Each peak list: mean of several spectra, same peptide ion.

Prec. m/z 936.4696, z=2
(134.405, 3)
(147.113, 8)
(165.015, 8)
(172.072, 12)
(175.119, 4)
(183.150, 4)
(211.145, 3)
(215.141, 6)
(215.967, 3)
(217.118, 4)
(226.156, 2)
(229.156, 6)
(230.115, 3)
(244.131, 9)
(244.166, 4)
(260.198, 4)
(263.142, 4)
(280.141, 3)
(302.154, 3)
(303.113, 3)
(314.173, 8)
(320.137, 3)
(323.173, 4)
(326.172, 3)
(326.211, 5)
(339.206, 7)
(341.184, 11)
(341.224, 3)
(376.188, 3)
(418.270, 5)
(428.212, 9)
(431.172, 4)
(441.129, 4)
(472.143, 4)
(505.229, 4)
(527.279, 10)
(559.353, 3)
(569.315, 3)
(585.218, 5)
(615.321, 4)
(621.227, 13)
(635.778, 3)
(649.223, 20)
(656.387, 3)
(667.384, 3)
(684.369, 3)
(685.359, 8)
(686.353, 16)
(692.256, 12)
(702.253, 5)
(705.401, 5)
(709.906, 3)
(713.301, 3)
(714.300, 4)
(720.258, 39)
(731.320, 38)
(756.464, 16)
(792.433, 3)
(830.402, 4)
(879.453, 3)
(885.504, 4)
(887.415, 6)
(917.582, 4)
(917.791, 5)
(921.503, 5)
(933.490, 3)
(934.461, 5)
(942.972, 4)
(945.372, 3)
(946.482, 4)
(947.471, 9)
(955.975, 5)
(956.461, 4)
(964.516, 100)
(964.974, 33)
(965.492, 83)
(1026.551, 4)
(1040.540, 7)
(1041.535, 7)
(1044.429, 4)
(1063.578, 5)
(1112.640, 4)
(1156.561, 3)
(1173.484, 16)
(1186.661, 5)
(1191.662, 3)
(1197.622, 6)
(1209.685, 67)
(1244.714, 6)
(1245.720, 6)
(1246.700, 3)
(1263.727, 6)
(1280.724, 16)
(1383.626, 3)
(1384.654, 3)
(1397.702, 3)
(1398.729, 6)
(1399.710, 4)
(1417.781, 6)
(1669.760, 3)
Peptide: TFC[+31.9898]AHAPGAVEPLQSAIK, secure, 99%
PTMs: dioxidation on C3
Chemical formula: C82H130N22O26S
Explained intensity: 15%
Bonds covered: 9 of 17
Organism: Escherichia coli
What each peak is:
- 147.113: y1
- 260.198: y2
- 418.270: y4
- 756.464: y7
- 885.504: y8
- 1112.640: y11
- 1209.685: y12
- 1280.724: y13
- 1417.781: y14

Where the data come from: In terms of species, the sample is from Escherichia coli. Acquired with HCD fragmentation.